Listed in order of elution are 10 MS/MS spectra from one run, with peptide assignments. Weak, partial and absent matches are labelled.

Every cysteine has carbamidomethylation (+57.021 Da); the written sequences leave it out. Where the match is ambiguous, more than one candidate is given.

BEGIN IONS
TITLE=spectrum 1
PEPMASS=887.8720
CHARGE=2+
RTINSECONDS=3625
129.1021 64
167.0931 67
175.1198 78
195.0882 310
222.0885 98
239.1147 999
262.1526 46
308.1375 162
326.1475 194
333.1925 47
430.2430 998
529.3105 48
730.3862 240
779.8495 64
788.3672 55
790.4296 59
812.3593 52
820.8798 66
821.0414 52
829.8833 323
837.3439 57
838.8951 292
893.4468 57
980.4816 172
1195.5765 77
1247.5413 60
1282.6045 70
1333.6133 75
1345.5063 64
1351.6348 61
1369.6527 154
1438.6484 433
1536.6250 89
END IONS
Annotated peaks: y1 (175.1198), y2 (262.1526), y3 (333.1925), y4 (430.2430), y5 (529.3105), y7 (730.3862), y8 (893.4468), y9 (980.4816), y11 (1195.5765), y12 (1282.6045), y14 (1536.6250), y15 2+ (837.3439), b2 (239.1147), b3 (326.1475), b12 (1345.5063), y13-H3PO4 (1351.6348), y14-H3PO4 (1438.6484), y15-H3PO4 2+ (788.3672), b3-H2O (308.1375), b12-H3PO4 (1247.5413), precursor-H3PO4 2+ (838.8951)
Matches:
* THSS(ph)SNTSYSNVPASR | likely, 70%
* THSSS(ph)NTSYSNVPASR | unlikely, 15%
* THS(ph)SSNTSYSNVPASR | unlikely, 10%
The site of the modification is ambiguous.

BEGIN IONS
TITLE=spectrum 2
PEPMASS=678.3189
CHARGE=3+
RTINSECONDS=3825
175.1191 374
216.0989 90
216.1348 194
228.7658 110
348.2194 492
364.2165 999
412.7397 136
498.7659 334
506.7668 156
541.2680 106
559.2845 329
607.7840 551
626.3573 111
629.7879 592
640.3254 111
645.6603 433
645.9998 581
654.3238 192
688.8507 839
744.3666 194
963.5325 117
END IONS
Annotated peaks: y1 (175.1191), y6 2+ (348.2194), y7 2+ (412.7397), y9 2+ (498.7659), b2 (216.0989), b5 (559.2845), y12-H3PO4 2+ (640.3254), y13-H3PO4 2+ (688.8507), b5-H2O (541.2680), precursor-H3PO4 3+ (645.6603), internal SK (216.1348), precursor-H3PO4 3+ isotope (645.9998)
Matches:
* TNSKQPS(ph)VDGDEPPAVRR | probable, 90%
Calculated mass: 2031.9375 Da | Stretches of unproven order: T1-N2, S3-Q5, P6-D9, G10-D11, P13-R17

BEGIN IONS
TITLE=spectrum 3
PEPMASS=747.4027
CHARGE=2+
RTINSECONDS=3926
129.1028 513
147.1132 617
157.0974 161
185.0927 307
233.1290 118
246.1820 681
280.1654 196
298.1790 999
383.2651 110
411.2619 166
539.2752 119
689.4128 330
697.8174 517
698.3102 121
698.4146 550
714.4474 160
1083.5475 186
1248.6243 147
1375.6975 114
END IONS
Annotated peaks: y1 (147.1132), y2 (246.1820), y6 (714.4474), y9 (1083.5475), b2 (185.0927), b3 (298.1790), b4 (411.2619), b11 (1248.6243), y1-H2O (129.1028), b3-H2O (280.1654), a2 (157.0974), a4 (383.2651), precursor-H3PO4 2+ (698.4146)
Matches:
* SPLITTS(ph)PKKDVK | likely, 65%
* SPLIT(ph)TSPKKDVK | unlikely, 15%
* SPLITT(ph)SPKKDVK | unlikely, 15%
The site of the modification is ambiguous.

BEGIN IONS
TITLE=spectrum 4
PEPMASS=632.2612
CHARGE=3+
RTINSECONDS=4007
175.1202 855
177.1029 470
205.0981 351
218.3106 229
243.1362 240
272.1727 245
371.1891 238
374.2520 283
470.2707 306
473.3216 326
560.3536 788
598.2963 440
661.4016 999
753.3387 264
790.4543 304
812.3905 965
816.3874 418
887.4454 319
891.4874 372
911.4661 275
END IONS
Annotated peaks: y1 (175.1202), y3 (374.2520), y4 (473.3216), y5 (560.3536), y6 (661.4016), y8 (891.4874), b2 (205.0981), y14-H3PO4 2+ (753.3387), a2 (177.1029)
Matches:
* FGSS(ph)DDEGETETSVAKR | probable, 85%
* FGS(ph)SDDEGETETSVAKR | unlikely, 10%
The site of the modification is ambiguous.
Calculated mass: 1893.7629 Da | Stretches of unproven order: F1-G2, S3-E9, T10-E11, A15-K16

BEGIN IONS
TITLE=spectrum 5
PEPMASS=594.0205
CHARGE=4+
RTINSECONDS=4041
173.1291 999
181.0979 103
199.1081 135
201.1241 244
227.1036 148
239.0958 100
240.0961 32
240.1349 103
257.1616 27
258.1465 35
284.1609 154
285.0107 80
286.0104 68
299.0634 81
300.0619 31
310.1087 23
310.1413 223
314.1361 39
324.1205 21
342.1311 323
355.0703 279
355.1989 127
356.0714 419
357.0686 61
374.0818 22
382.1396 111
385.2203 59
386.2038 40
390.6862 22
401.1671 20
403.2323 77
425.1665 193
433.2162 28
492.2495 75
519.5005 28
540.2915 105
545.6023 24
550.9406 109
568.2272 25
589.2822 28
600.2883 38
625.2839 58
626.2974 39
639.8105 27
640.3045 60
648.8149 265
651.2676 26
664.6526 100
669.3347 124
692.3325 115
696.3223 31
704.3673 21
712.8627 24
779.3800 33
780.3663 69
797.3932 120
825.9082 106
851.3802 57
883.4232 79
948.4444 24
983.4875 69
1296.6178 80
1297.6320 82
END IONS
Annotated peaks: y3 (403.2323), y4 (540.2915), y5 (669.3347), y6 (797.3932), y8 (983.4875), y8 2+ (492.2495), y10 2+ (600.2883), y11 (1296.6178), y11 2+ (648.8149), y12 2+ (712.8627), y14 2+ (825.9082), y14 3+ (550.9406), y15 2+ (883.4232), y15 3+ (589.2822), y17 3+ (664.6526), b2 (201.1241), b3 (382.1396), y2-H2O (257.1616), y2-NH3 (258.1465), y3-H2O (385.2203), y3-NH3 (386.2038), y6-H2O (779.3800), y6-NH3 (780.3663), y6-NH3 2+ (390.6862), y11-H2O 2+ (639.8105), y11-NH3 2+ (640.3045), b3-H3PO4 (284.1609), b6-H3PO4 (625.2839), b8-H3PO4 (851.3802), a2 (173.1291), internal PT-H2O (181.0979), internal PT (199.1081), internal PE (227.1036), internal PTD (314.1361), internal PED-H2O (324.1205), internal PED (342.1311), internal PEK (355.1989), internal PTDS (401.1671), internal PEDPE (568.2272), internal PEDPEK (696.3223), y11 isotope (1297.6320)
Matches:
* SLT(ph)PEDPEKPTDSVQEHQQK | probable, 95%
Calculated mass: 2372.0533 Da | Stretches of unproven order: S1-L2, P4-E5, P7-E8, T11-D12, S13-V14, Q18-K20

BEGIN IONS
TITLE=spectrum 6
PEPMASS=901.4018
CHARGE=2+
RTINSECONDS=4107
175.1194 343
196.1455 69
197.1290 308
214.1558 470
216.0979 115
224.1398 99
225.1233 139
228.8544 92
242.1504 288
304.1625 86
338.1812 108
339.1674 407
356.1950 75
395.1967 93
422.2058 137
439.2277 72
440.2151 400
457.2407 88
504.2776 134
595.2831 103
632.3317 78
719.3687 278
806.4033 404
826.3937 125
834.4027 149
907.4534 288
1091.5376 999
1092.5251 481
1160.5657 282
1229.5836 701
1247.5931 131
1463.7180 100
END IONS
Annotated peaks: y1 (175.1194), y2 (304.1625), y4 (504.2776), y5 (632.3317), y6 (719.3687), y7 (806.4033), y8 (907.4534), y10 (1091.5376), b2 (242.1504), b3 (356.1950), b4 (457.2407), y11-H3PO4 (1160.5657), y12-H3PO4 (1247.5931), b2-H2O (224.1398), b2-NH3 (225.1233), b3-H2O (338.1812), b3-NH3 (339.1674), b4-H2O (439.2277), b4-NH3 (440.2151), a2 (214.1558), internal NT (216.0979)
Matches:
* QLNTSS(ph)PSTSSQSLER | confident, 98%
Calculated mass: 1800.7891 Da | Stretches of unproven order: Q1-L2, S5-S6, P7-S8, S13-L14

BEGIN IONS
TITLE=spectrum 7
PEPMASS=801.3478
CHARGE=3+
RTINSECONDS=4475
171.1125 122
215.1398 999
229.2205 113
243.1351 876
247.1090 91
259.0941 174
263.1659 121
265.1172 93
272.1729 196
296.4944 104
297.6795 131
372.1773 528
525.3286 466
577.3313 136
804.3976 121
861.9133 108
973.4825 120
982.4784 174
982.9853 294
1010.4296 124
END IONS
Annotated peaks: y2 (272.1729), y4 (525.3286), y4 2+ (263.1659), b2 (243.1351), b3 (372.1773), y5-H3PO4 2+ (297.6795), a2 (215.1398), internal EE (259.0941)
Matches:
* IEELDENS(ph)DTDLQKS(ph)PRPR | likely, 65%
* IEELDENSDT(ph)DLQKS(ph)PRPR | unlikely, 20%
The site of the modification is ambiguous.

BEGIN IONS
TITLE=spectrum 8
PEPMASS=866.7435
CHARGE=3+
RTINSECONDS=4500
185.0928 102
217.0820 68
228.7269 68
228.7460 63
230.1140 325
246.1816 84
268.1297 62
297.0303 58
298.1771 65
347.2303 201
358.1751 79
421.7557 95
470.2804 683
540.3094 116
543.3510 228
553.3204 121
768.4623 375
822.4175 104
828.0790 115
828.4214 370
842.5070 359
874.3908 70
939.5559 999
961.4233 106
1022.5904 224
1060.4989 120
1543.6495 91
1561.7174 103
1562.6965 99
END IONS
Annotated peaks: y2 (246.1816), y3 (347.2303), y5 (543.3510), y8 (842.5070), y8 2+ (421.7557), y9 (939.5559), y9 2+ (470.2804), b2 (230.1140), b3 (358.1751), b8 (874.3908), b9 (961.4233), b10 (1060.4989), y10-H3PO4 (1022.5904), b15-H3PO4 (1561.7174), internal SE (217.0820), internal TPV (298.1771)
Matches:
* TQQSDKDASVSETTT(ph)PPTTPVTVK | possible, 55%
* TQQSDKDASVSET(ph)TTPPTTPVTVK | unlikely, 15%
* TQQSDKDASVS(ph)ETTTPPTTPVTVK | unlikely, 10%
* TQQSDKDASVSETT(ph)TPPTTPVTVK | unlikely, 5%
The site of the modification is ambiguous.

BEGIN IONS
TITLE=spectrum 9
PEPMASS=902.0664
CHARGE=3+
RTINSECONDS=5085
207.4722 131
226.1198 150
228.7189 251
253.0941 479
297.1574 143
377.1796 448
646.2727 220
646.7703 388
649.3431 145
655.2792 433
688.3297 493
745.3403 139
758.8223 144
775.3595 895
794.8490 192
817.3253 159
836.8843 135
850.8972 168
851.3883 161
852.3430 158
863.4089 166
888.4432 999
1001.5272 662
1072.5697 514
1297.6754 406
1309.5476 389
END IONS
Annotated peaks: y3 (377.1796), y6 (688.3297), y7 (775.3595), y8 (888.4432), y9 (1001.5272), y10 (1072.5697), y12 (1297.6754), y12 2+ (649.3431), b2 (253.0941), b14 2+ (852.3430), b11-H3PO4 (1309.5476), b11-H3PO4 2+ (655.2792), internal PQ (226.1198), internal PQA (297.1574)
Matches:
* DHDQERQETST(ph)PQAILSPVDSDR | possible, 55%
* DHDQERQETS(ph)TPQAILSPVDSDR | unlikely, 15%
* DHDQERQET(ph)STPQAILSPVDSDR | unlikely, 15%
The site of the modification is ambiguous.

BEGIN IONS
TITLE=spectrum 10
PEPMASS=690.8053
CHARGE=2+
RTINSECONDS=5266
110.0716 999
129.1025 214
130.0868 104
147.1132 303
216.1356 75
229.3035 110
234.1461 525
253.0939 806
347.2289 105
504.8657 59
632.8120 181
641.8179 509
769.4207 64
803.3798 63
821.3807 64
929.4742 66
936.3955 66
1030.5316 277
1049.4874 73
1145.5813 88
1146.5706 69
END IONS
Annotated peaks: y1 (147.1132), y2 (234.1461), y3 (347.2289), b2 (253.0939), y1-H2O (129.1025), y1-NH3 (130.0868), y2-H2O (216.1356), y10-H3PO4 (1030.5316), y11-H3PO4 (1145.5813), b8-H3PO4 (821.3807), b9-H3PO4 (936.3955), b10-H3PO4 (1049.4874), precursor-H3PO4 2+ (641.8179), Imm-H (110.0716)
Matches:
* HDTGLS(ph)LDDISK | likely, 70%
* HDT(ph)GLSLDDISK | unlikely, 30%
The site of the modification is ambiguous.

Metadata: Sample species: Caenorhabditis elegans. Young adult worms sonicated in PTS buffer; biotinylated proteins enriched on streptavidin agarose; reduced, alkylated, trypsin digested, detergent removed, C18 desalted. Sample conditions: material: whole animals, neuronal proteins labelled by TurboID; genotype: pan-neuronal pkc-1(A160E) gain of function; pan-neuronal TurboID; time: young adult; extract: streptavidin-enriched proteins, phosphopeptides. Cleavage enzyme: trypsin. Instrument: Q Exactive HF; fragmentation: HCD.